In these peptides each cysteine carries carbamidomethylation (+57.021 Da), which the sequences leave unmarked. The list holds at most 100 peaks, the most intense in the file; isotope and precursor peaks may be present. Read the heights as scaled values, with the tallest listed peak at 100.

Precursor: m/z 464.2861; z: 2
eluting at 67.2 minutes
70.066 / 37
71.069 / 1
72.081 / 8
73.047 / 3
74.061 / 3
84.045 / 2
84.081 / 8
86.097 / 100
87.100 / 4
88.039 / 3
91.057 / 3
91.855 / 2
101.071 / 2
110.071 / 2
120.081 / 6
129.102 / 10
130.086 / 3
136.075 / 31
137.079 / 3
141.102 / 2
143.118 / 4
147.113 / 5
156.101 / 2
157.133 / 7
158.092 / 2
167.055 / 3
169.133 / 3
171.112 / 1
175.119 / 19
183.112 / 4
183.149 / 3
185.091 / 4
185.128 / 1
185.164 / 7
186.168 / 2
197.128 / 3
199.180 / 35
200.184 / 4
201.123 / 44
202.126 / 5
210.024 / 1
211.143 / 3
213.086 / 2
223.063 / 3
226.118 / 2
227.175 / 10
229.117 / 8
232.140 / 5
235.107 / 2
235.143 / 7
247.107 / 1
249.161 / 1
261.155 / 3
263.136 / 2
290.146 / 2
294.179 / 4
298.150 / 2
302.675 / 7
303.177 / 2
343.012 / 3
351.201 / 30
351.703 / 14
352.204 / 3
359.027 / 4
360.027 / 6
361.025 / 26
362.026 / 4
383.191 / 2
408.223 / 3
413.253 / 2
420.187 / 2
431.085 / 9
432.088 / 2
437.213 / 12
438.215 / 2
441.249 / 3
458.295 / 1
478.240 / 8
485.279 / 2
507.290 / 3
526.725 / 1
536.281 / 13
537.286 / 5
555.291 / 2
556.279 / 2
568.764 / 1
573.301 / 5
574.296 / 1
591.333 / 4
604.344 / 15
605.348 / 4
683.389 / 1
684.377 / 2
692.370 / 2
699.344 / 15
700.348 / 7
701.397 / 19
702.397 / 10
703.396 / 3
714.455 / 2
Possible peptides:
#1 ILPPVFNK | high, 99%
Modified residues: none
Calculated monoisotopic mass: 926.5589 Da
Matched intensity: 51%
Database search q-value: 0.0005
Marked peaks: 70.066: immonium P, 71.069: immonium P 13C, 72.081: immonium V, 84.081: immonium K-NH3, 86.097: immonium L/I, 87.100: immonium L/I 13C, 120.081: immonium F, 129.102: y1-H2O, 130.086: y1-NH3, 147.113: y1, 169.133: int PV-CO, 183.149: int LP-CO, 197.128: int PV, 199.180: a2, 200.184: a2 13C, 211.143: int LP, 227.175: b2, 261.155: y2, 294.179: int PPV, 302.675: y5^2, 303.177: y5^2 13C, 351.201: y6^2, 351.703: y6^2 13C, 352.204: y6^2 13C2, 408.223: y3, 441.249: int PPVF, 507.290: y4, 555.291: int PPVFN, 604.344: y5, 605.348: y5 13C, 701.397: y6, 702.397: y6 13C, 703.396: y6 13C2

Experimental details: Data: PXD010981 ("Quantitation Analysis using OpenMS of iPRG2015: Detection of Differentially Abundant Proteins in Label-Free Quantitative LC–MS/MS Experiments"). The biological material was derived from Saccharomyces cerevisiae. Experimental condition: strain: S288c (ATCC 204508); material: tryptic digest of whole cells with spiked-in protein digests; spike-in mixture: sample 1. Protease used: trypsin. Fragmentation was carried out by HCD, with Q Exactive as the instrument.